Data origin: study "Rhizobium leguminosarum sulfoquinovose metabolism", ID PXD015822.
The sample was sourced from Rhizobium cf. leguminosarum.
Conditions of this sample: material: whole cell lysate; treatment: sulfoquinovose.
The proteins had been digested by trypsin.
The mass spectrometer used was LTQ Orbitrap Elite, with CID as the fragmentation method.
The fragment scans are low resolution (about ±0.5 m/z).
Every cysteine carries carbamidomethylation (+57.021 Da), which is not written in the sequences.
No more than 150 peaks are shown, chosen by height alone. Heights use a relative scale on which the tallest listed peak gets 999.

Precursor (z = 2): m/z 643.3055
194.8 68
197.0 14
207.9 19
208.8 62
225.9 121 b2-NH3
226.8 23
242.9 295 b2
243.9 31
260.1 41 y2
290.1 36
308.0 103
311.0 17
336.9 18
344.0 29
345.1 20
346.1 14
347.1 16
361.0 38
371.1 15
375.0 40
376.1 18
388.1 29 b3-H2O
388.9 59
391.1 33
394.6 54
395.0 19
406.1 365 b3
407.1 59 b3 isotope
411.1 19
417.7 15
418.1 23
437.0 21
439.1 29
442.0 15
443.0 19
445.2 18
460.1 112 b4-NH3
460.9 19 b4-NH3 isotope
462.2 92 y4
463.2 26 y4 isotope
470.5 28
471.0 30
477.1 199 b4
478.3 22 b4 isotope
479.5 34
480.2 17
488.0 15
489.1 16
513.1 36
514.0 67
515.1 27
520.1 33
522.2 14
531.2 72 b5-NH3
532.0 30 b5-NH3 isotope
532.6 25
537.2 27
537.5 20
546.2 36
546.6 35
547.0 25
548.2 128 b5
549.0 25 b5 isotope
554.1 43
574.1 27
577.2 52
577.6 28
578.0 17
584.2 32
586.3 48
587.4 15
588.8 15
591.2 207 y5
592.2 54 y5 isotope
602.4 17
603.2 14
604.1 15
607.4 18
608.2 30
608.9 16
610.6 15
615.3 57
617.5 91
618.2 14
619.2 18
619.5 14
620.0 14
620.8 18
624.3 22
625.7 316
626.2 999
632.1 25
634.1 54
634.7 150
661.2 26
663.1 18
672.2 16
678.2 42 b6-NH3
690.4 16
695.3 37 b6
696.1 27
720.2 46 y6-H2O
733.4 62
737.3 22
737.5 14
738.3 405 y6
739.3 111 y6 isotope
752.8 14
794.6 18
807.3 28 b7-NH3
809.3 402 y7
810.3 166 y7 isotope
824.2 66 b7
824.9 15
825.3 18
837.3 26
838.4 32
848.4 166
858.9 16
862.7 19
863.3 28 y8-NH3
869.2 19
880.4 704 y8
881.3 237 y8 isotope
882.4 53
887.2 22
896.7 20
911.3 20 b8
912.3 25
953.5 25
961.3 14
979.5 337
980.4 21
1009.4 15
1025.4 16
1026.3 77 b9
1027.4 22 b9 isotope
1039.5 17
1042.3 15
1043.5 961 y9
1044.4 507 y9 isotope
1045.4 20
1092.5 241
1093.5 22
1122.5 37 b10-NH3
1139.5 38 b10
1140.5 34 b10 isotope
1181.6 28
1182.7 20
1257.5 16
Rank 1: NQYAAFESDLK
Est. probability: 99%
Molecular formula: C57H84N14O20; Theoretical neutral mass: 1284.5986 Da; Intensity explained: 54%; Bond coverage: 9 of 10; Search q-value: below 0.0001; Neutral mass: 1284.596 Da; Order taken from the database: N1-Q2